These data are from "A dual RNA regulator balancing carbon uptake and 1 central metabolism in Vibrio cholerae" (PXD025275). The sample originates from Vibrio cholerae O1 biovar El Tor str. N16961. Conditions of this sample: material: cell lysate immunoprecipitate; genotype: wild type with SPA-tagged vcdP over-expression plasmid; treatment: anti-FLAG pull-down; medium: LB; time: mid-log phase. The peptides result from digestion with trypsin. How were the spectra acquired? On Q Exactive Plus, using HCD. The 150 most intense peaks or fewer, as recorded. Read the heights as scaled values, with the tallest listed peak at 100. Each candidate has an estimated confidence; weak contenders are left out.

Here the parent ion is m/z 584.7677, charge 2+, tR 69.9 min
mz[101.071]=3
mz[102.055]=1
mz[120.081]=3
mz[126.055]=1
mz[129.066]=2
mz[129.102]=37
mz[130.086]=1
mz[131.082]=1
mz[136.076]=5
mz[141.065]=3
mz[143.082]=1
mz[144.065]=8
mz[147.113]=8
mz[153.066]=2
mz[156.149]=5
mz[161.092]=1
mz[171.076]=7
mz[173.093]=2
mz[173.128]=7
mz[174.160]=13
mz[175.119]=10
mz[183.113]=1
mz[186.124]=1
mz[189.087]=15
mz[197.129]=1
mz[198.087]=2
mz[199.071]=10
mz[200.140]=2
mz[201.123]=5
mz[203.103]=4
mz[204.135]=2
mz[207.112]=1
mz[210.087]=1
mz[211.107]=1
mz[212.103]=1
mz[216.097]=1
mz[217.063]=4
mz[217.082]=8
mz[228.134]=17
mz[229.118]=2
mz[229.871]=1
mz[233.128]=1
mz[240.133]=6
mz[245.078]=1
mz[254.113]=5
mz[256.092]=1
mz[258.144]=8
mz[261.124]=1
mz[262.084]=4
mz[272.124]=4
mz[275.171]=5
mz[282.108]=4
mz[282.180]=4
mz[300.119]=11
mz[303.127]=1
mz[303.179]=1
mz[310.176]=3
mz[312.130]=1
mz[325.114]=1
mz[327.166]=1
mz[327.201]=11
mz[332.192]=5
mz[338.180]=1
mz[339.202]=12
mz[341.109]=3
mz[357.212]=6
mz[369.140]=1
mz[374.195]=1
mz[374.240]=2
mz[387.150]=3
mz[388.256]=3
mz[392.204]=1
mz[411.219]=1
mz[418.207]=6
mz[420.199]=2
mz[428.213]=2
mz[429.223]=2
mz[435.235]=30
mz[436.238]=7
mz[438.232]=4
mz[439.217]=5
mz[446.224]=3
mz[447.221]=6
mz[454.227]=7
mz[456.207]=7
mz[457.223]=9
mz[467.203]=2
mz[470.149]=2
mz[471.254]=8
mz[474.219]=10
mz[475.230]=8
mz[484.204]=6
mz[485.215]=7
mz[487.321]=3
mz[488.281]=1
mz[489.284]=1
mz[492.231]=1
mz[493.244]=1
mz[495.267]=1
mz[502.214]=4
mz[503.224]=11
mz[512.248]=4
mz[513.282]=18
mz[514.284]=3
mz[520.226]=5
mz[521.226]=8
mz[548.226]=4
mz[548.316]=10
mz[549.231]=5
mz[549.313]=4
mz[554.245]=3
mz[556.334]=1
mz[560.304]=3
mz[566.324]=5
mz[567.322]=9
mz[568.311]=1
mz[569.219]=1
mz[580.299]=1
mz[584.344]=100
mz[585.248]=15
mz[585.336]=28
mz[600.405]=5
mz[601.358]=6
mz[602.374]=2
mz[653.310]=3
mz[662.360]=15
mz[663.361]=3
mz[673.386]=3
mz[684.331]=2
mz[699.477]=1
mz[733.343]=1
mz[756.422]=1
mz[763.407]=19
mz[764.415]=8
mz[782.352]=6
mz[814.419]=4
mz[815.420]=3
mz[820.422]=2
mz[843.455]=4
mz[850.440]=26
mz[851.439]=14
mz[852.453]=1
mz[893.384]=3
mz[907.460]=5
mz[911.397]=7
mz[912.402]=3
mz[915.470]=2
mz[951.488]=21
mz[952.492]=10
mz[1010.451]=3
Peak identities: 147.113 = y1+ | 275.171 = y2+ | 332.192 = y3+ | 447.221 = y4+ | 560.304 = y5+ | 673.386 = y6+ | 820.422 = y7+ | 907.460 = y8+ | 454.227 = y8++ | 262.084 = b2+ | 129.102 = y1-H2O+ | 130.086 = y1-NH3+ | 258.144 = y2-NH3+ | 756.422 = y7-CH4SO+ | 843.455 = y8-CH4SO+ | 198.087 = b2-CH4SO+ | 101.071 = imm. Q
Possible sequences:
- M(ox)NSM(ox)LIDGQK | strong, 90%
PTMs: oxidation on M1 and oxidation on M4 | Molecular formula: C46H81N13O18S2 | Theoretical neutral mass: 1167.5264 Da | Precursor mass error: -4.7 ppm | Cleavages seen: 8 of 9 | Protein: Beta-ketoadipate enol-lactone hydrolase, putative (VC_0522, Q9KUJ8) | Location: 1-10 | Organism: Vibrio cholerae | Precursor neutral mass: 1167.521 Da | Order not shown by the fragments: M1-N2